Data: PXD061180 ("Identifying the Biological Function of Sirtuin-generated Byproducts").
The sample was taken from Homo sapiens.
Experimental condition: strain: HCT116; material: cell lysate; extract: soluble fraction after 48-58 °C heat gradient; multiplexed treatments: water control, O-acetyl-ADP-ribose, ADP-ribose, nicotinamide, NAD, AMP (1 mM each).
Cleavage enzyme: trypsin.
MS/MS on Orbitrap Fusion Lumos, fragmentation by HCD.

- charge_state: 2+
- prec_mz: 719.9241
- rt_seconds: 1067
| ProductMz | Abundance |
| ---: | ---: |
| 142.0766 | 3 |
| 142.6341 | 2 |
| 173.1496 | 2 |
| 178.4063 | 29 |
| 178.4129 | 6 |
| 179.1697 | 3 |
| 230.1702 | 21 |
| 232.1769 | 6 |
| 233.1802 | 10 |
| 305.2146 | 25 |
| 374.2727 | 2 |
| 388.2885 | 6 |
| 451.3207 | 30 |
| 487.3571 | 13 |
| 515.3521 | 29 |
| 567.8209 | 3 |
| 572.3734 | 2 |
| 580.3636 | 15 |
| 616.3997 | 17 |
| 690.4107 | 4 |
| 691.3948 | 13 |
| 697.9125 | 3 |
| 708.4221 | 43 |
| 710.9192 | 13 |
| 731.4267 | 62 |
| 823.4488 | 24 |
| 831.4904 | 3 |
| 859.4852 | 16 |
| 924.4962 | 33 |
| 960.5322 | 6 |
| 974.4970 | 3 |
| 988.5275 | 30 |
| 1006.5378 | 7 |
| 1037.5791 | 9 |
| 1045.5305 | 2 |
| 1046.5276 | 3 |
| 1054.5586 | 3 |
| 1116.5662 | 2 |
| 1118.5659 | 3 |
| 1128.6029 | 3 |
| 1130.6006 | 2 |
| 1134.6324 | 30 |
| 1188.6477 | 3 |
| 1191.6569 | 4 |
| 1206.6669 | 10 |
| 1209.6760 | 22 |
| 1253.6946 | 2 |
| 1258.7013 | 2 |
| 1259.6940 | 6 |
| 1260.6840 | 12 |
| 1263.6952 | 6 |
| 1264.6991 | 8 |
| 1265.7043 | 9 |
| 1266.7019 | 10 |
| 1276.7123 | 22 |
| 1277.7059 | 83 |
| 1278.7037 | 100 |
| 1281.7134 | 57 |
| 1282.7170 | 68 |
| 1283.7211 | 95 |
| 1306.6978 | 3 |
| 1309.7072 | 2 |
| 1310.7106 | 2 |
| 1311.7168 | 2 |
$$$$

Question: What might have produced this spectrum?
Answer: (tmtpro)-PLTDQEK(tmtpro)
Match confidence: near certain, 99%

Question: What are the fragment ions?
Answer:
305.2146 → cleaved tag
374.2727 → a_1+
451.3207 → y_1+
487.3571 → a_2+
515.3521 → b_2+
580.3636 → y_2+
616.3997 → b_3+
690.4107 → y_3-H2O+
691.3948 → y_3-NH3+
708.4221 → y_3+
710.9192 → precursor-H2O++
731.4267 → b_4+
823.4488 → y_4+
831.4904 → a_5+
859.4852 → b_5+
924.4962 → y_5+
960.5322 → a_6+
988.5275 → b_6+
1037.5791 → y_6+

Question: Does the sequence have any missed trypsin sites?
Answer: None were missed.

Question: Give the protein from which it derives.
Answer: Glycogen phosphorylase, liver form (PYGL, P06737), residues 4 to 10.